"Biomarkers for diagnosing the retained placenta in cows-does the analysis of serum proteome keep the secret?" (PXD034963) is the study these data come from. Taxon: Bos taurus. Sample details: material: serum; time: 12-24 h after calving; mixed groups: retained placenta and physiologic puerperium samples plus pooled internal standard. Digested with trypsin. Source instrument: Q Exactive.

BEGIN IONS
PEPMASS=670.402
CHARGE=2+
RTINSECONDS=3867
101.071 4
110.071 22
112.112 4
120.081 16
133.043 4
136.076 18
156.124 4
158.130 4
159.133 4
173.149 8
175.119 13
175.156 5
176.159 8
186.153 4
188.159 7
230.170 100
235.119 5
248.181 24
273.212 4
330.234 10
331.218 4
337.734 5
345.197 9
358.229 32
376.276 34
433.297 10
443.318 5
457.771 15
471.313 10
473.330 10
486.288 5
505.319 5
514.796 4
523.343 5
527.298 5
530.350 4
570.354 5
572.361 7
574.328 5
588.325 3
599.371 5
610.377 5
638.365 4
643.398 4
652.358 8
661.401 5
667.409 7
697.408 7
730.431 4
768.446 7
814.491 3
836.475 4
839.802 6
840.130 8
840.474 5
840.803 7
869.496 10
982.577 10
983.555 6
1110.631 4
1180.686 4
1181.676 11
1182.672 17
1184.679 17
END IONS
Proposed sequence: (+229.16)-QITASSFK(+229.16), probability 99%
PTMs: a TMT 6/10/11-plex tag on the N-terminus and a TMT 6/10/11-plex tag on K8 | Intensity explained: 45% | Cleavages seen: 7 of 7 | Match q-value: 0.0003 | Protein: Coagulation factor V (F5, Q28107) | Protein positions: 2068-2075 | Observed mass: 1338.789 Da
Identified fragments: {"376.276": "y1", "523.343": "y2", "610.377": "y3", "697.408": "y4", "768.446": "y5", "869.496": "y6", "982.577": "y7", "358.229": "b1", "471.313": "b2", "572.361": "b3", "643.398": "b4", "730.431": "b5", "330.234": "a1", "443.318": "a2", "661.401": "prec-H2O++", "101.071": "imm. Q", "120.081": "imm. F", "230.170": "cleaved tag"}